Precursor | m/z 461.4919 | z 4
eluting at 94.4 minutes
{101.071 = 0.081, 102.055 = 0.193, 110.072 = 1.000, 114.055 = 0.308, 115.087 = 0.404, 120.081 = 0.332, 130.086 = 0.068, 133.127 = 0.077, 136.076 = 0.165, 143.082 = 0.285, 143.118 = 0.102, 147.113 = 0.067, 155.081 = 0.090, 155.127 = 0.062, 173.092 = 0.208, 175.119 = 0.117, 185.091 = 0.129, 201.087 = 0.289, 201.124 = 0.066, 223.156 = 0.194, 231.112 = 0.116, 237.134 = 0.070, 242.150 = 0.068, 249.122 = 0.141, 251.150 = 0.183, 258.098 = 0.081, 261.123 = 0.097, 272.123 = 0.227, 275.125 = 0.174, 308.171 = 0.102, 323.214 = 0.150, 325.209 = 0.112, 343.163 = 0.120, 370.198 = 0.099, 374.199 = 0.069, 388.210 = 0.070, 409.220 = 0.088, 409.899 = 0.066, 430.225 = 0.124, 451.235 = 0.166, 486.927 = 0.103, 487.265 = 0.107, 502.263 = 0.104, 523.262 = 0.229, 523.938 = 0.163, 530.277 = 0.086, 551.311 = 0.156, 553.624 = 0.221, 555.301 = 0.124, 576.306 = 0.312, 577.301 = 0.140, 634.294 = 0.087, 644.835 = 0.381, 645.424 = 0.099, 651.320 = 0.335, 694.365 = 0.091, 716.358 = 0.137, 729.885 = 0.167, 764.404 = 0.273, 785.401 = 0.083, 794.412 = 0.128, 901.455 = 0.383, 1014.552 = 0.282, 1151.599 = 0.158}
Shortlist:
1) (ac)-AAAEAVHHIHLQNFSR | high, 99%
PTMs: acetylation on the N-terminus
Chemical formula: C81H123N27O23
Monoisotopic mass: 1841.9285 Da
Mass error: +5.4 ppm
Explained intensity: 78%
Protein match: Zinc finger and BTB domain-containing protein 45 (ZBTB45, Q96K62)
Location: 2-17
Organism: Homo sapiens
Observed mass: 1841.938 Da
Identified fragments:
imm. H 110.072
AA-CO internal 115.087
y7 901.455
y10^2+ 644.835
y5 651.320
imm. F 120.081
y9^2+ 576.306
b1 114.055
AE internal 201.087
AA internal 143.082
y8 1014.552
y6 764.404
y4 523.262
AAE internal 272.123
y14^3+ 553.624
AE-CO internal 173.092
HI-CO internal 223.156
imm. E 102.055
HI internal 251.150
HH internal 275.125
y12^2+ 729.885
y7^2+ 451.235
y9 1151.599
y15^3+ 577.301
b2 185.091
y13^2+ 794.412
y10^3+ 430.225
AAEA internal 343.163
y1 175.119
y12^3+ iso1 487.265
y12^3+ 486.927
AVH internal 308.171
y11^2+ 694.365
y3 409.220
y5-NH3 634.294
y13-H2O^2+ 785.401
imm. Q 101.071
HHI internal 388.210
VH internal 237.134
y6-NH3^2+ 374.199
LQ internal 242.150

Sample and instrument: Organism: Homo sapiens. The peptides come from proteins digested with trypsin. The peptide ions were fragmented by HCD.